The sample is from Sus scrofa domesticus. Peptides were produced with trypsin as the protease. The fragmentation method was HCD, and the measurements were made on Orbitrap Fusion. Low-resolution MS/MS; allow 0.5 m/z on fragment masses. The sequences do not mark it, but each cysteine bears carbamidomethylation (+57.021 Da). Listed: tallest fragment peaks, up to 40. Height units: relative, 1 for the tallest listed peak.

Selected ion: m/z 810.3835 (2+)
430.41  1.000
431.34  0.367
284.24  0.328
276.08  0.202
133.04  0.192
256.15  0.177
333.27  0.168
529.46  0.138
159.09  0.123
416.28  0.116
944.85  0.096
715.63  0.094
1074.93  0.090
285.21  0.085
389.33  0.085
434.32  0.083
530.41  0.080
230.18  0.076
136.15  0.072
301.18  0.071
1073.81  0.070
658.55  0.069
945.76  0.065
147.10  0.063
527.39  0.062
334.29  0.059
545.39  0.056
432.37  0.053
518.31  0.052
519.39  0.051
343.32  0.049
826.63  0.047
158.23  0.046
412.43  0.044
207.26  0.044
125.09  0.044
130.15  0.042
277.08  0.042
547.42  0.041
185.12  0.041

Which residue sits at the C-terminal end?
Lysine, written K.

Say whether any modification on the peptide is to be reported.
No modifications to list.

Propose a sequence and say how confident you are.
GTCDLETQWVPWK, probability 0.99

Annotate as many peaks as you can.
y1 = 147.10; y2 = 333.27; y3 = 430.41; y4 = 529.46; y5 = 715.63; y7 = 944.85; b4 = 434.32; b5 = 547.42; y1-NH3 = 130.15; y3-H2O = 412.43; y6-NH3 = 826.63; b3-H2O = 301.18; b4-H2O = 416.28; b6-H2O = 658.55; y3 isotope = 431.34; y7 isotope = 945.76

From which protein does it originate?
Granulin (A0A8D1EKT2), residues 400 to 412 (other genes whose proteins hold it: 17).

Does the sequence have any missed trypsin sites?
No.

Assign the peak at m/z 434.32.
The identity of the m/z 434.32 peak is b4: the first 4 residues (GTCD), charge 1+.